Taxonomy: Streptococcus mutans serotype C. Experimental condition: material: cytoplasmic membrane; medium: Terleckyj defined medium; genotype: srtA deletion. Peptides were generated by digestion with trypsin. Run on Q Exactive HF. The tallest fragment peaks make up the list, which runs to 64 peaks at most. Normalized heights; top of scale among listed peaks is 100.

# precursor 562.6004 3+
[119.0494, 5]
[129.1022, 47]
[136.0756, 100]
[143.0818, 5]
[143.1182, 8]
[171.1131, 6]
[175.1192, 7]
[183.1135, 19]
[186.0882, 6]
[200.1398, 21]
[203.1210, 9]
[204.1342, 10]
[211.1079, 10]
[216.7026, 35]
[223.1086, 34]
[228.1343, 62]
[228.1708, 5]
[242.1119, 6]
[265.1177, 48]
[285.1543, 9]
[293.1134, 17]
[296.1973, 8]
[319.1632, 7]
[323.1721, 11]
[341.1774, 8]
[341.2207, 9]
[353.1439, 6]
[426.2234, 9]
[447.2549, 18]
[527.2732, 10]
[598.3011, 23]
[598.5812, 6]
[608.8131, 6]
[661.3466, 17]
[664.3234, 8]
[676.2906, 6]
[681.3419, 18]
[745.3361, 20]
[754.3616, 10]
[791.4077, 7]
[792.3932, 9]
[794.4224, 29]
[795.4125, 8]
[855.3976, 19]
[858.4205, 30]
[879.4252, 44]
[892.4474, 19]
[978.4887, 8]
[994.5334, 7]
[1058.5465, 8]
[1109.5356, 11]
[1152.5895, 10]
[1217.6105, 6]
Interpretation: YEQGVMVSMVDKDGK, probability 99%
Modified residues: none
Intensity explained: 39%
Precursor neutral mass: 1684.779 Da
Peaks accounted for:
| m/z | ion |
|---|---|
| 129.10 | y1-18 |
| 136.08 | imm Y |
| 204.13 | y2 |
| 265.12 | a2 |
| 285.15 | int(QGV) |
| 293.11 | b2 |
| 319.16 | y3 |
| 447.25 | y4 |
| 661.35 | y6 |
| 792.39 | y7 |
| 879.43 | y8 |
| 978.49 | y9 |
| 1109.54 | y10 |
Likely interfering peptide: INLQGTTVLM[Oxidation]ATHNR (3+, m/z 562.30): y1 175.12, b2 228.13, b3 341.22, y3 426.22, y6 745.34, y7 858.42, y9 1058.55